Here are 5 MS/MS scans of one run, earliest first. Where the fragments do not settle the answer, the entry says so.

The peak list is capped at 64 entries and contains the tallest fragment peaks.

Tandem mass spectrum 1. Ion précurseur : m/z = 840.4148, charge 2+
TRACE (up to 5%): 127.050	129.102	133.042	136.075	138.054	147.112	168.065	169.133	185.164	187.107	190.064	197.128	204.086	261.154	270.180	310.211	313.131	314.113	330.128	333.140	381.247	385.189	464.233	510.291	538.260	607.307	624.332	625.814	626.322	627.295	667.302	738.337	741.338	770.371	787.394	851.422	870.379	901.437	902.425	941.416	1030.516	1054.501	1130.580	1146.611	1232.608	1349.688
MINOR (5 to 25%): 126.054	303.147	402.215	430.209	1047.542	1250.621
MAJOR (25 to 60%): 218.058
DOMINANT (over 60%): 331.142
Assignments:
147.112  y1+
464.233  y2+
627.295  y3+
741.338  y4+
870.379  y5+
941.416  y6+
1054.501  y7+
1250.621  y9+
625.814  y9++
1349.688  y10+
218.058  b2+
331.142  b3+
430.209  b4+
129.102  y1-H2O+
1232.608  y9-H2O+
313.131  b3-H2O+
133.042  a1+
190.064  a2+
303.147  a3+
402.215  a4+
169.133  internal VP-CO
197.128  internal VP
270.180  internal GLV
310.211  internal LVP
381.247  internal PVLA
510.291  internal PVLAE
624.332  internal PVLAEN
136.075  immonium Y
Best candidate: C(cam)GLVPVLAENYN(hexnac)K [85%]
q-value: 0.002 | Species: Homo sapiens

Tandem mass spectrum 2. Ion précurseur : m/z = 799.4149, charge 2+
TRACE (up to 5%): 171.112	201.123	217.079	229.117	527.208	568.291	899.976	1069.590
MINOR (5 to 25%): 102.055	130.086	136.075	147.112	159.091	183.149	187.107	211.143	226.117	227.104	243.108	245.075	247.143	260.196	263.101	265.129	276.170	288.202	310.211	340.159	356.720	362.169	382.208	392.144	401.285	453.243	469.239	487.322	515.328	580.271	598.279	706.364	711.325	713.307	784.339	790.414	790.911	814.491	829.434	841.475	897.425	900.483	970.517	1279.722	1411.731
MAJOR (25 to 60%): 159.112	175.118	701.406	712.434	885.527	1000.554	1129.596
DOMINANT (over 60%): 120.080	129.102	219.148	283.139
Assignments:
175.118  y1+
288.202  y2+
401.285  y3+
515.328  y4+
701.406  y5+
814.491  y6+
885.527  y7+
1000.554  y8+
1129.596  y9+
1411.731  y12+
706.364  y12++
187.107  b2+
469.239  b5+
598.279  b6+
713.307  b7+
784.339  b8+
897.425  b9+
580.271  b6-H2O+
159.112  a2+
790.414  p-H2O++
790.911  p-NH3++
283.139  internal N(-nh3)GK
382.208  internal VN(-nh3)GK
102.055  immonium E
159.091  immonium W
Best candidate: SVN(-nh3)GKEDAIWNLLR [70%]

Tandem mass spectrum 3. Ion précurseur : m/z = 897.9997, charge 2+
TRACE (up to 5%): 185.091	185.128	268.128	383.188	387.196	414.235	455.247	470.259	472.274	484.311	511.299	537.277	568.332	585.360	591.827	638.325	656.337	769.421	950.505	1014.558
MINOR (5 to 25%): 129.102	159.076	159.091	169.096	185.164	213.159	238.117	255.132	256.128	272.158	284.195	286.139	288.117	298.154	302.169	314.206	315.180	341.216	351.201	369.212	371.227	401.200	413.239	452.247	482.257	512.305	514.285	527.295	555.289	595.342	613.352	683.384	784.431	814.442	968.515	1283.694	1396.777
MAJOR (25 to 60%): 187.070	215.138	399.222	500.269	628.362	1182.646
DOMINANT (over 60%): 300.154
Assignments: none made
Best candidate: none found

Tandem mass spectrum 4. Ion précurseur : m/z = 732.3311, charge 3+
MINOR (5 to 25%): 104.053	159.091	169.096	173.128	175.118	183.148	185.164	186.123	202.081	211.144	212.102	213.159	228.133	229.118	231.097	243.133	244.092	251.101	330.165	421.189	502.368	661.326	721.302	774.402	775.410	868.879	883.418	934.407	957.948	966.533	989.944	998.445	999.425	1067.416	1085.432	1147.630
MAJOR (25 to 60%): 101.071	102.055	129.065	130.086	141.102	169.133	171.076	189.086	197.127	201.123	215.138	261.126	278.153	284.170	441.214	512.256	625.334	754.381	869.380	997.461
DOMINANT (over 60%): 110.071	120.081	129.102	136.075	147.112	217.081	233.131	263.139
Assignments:
147.112  y1+
278.153  y2+
441.214  y3+
512.256  y4+
625.334  y5+
754.381  y6+
883.418  y7+
997.461  y8+
868.879  y14++
989.944  y16++
217.081  b2+
330.165  b3+
1085.432  b9+
129.102  y1-H2O+
130.086  y1-NH3+
261.126  y2-NH3+
934.407  b8-CH4SO+
1067.416  b9-H2O+
189.086  a2+
101.071  immonium Q
102.055  immonium E
104.053  immonium M
136.075  immonium Y
869.380  y14++ M+1
Best candidate: TDLEM(ox)QIESLNEELAYMK with a sodium ion in place of a proton (+21.982 Da); the site is not settled [90%]

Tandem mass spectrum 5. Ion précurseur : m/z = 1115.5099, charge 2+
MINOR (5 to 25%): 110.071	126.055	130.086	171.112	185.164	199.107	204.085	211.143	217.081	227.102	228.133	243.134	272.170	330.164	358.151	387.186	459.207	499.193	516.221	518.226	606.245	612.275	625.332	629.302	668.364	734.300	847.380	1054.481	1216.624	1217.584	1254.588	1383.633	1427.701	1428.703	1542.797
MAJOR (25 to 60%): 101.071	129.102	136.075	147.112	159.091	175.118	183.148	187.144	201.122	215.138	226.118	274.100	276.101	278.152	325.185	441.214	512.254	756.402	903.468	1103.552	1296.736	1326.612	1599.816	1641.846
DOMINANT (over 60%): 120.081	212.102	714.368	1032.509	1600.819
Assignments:
147.112  y1+
278.152  y2+
441.214  y3+
512.254  y4+
625.332  y5+
1054.481  y8+
1254.588  y10+
1383.633  y11+
217.081  b2+
330.164  b3+
459.207  b4+
606.245  b5+
734.300  b6+
847.380  b7+
129.102  y1-H2O+
130.086  y1-NH3+
101.071  immonium Q
136.075  immonium Y
Best candidate: TDLEM(ox)QIESLNEE(cam)LAYMK [40%] / TDLEM(ox)QIESLNE(cam)ELAYMK [35%]
Positional isomers that this scan does not fully resolve.

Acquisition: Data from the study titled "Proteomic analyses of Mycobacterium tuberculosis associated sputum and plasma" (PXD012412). The study covers Mycobacterium tuberculosis and Homo sapiens. Proteins digested by filter-aided sample preparation (FASP) with trypsin; shotgun LC-MS/MS on an Ultimate 3000 nano-LC coupled to a Q Exactive mass spectrometer, data-dependent acquisition. Conditions of this sample: extract: FASP tryptic digest. The peptides result from digestion with trypsin. Instrument: Q Exactive, HCD.